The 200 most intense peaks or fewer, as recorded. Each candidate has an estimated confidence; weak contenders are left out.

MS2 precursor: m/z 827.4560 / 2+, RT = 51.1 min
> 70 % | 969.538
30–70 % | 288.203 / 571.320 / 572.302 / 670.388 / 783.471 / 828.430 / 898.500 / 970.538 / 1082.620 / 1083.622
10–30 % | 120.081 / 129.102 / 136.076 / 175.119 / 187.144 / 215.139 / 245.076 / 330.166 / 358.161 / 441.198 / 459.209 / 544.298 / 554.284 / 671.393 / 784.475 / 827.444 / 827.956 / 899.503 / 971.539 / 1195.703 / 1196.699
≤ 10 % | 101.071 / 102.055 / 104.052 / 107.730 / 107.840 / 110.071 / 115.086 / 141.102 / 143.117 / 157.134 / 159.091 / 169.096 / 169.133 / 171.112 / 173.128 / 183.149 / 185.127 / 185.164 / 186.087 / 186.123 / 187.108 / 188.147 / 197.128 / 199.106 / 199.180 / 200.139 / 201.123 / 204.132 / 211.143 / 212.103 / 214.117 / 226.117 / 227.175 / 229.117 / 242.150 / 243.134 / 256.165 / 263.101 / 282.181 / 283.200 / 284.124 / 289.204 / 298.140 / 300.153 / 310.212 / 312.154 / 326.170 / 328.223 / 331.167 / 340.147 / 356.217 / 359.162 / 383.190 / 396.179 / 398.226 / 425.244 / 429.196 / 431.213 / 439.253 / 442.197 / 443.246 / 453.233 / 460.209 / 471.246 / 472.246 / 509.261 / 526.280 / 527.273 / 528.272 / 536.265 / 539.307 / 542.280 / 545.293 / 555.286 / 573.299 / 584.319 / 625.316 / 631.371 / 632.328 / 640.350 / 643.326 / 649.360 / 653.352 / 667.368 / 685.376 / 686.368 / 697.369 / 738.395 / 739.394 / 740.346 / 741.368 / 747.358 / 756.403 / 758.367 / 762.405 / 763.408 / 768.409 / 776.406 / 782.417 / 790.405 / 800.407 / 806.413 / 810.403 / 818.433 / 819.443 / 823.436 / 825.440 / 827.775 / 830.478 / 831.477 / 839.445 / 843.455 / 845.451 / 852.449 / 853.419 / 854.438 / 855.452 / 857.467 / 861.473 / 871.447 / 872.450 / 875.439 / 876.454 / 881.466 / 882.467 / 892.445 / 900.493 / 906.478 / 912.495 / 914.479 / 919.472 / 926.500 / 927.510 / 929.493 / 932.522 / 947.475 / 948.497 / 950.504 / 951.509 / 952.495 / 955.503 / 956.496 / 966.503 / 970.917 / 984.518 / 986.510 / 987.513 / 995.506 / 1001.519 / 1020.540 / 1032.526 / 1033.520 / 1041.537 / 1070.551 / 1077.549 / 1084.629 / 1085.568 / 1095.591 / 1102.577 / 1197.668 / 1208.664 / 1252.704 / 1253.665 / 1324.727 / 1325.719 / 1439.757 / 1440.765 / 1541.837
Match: TLDELIADIVPADIR (prob. 0.99)
Mods: none
Elemental formula: C73H124N18O25
Precursor mass error: -0.6 ppm
Share of listed intensity explained: 62%
Backbone bonds with an ion: 11 of 14
From protein: Glycine dehydrogenase (decarboxylating) (gcvP, B2UNH4)
Protein positions: 30-44
Protein's organism: Akkermansia muciniphila
Peak labels: y(1) 175.12, y(2) 288.20, y(5) 571.32, y(6) 670.39, y(7) 783.47, y(8) 898.50, y(9) 969.54, y(10) 1082.62, y(11) 1195.70, b(2) 215.14, b(3) 330.17, b(4) 459.21, b(6) 685.38, b(8) 871.45, b(9) 984.52, y(8)-NH3 881.47, b(2)-H2O 197.13, b(3)-H2O 312.15, b(4)-H2O 441.20, b(5)-H2O 554.28, b(6)-H2O 667.37, b(7)-H2O 738.40, a(2) 187.14, a(4) 431.21, int. PA-CO 141.10, int. IA-CO 157.13, int. PA 169.10, int. IA 185.13, int. LI-CO 199.18, int. LD-CO 201.12, int. LI 227.18, int. LD 229.12, int. EL 243.13, int. DE 245.08, int. PAD 284.12, int. IAD 300.15, int. IVP 310.21, int. LDE-H2O 340.15, int. ELI 356.22, int. LDE 358.16, int. VPAD 383.19, int. LDEL 471.25, imm E 102.06, a(2) 13C 188.15, y(2) 13C 289.20, b(3) 13C 331.17, int. LDE 13C 359.16, b(4)-H2O 13C 442.20, b(4) 13C 460.21, int. LDEL 13C 472.25, b(5)-H2O 13C 555.29, y(6) 13C 671.39, b(7)-H2O 13C 739.39, y(7) 13C 784.48, b(8) 13C 872.45, y(8)-NH3 13C 882.47, y(8) 13C 899.50, y(9) 13C 970.54, y(9) 13C2 971.54, y(10) 13C 1083.62, y(10) 13C2 1084.63, y(11) 13C 1196.70

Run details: Sample source (organism): Akkermansia muciniphila ATCC BAA-835. Recorded for this sample: strain: MucT (ATCC BAA-835); material: cells; medium: basal medium; treatment: vehicle control; time: 21 h. The enzyme used for digestion was trypsin. The instrument was Orbitrap Exploris 480, and the fragmentation method was HCD.